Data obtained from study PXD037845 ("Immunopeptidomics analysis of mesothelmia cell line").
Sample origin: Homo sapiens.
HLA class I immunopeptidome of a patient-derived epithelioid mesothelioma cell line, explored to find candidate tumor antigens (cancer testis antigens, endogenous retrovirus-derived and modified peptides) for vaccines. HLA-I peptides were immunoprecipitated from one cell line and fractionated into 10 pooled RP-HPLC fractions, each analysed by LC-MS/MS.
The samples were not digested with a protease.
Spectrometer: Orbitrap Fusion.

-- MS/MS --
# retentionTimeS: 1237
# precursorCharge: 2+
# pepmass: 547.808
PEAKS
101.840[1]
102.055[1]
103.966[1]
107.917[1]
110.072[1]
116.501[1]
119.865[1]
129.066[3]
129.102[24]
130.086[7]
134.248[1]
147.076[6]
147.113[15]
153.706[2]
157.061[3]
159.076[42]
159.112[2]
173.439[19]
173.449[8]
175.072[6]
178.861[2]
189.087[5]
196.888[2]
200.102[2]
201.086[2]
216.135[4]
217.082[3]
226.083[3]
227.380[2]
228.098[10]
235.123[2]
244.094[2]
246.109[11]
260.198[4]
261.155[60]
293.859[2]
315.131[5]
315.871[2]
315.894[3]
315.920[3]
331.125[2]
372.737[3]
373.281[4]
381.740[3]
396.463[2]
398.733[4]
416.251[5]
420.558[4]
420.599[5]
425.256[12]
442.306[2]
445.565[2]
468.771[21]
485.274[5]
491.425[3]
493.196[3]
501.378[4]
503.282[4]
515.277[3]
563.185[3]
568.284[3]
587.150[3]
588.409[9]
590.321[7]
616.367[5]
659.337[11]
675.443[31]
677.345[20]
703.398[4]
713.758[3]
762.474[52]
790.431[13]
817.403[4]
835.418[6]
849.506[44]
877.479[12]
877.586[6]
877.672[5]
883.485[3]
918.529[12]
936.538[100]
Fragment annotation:
mz,ion
147.113,y1 +K
260.198,y2 +L
373.281,y3 +L
501.378,y4 +K
588.409,y5 +S
675.443,y6 +S
762.474,y7 +S
381.740,y7++
849.506,y8 +S
425.256,y8++
936.538,y9 +S
468.771,y9++
159.076,b2 +SA
246.109,b3 +S
835.418,b9
129.102,y1-H2O
130.086,y1-NH3
372.737,y7-H2O++
416.251,y8-H2O++
918.529,y9-H2O
228.098,b3-H2O
315.131,b4-H2O
817.403,b9-H2O
147.076,internal SS-CO
157.061,internal SS-H2O
175.072,internal SS
216.135,internal SK
442.306,internal SKLL
Proposed peptide: SASSSSSKLLK, probability 99%
Theoretical neutral mass: 1093.5979 Da
Matched intensity: 62%
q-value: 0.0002
Source protein: Ataxin-7 (ATXN7, O15265)
Protein positions: 213-223
Protein's organism: Homo sapiens
Precursor neutral mass: 1093.601 Da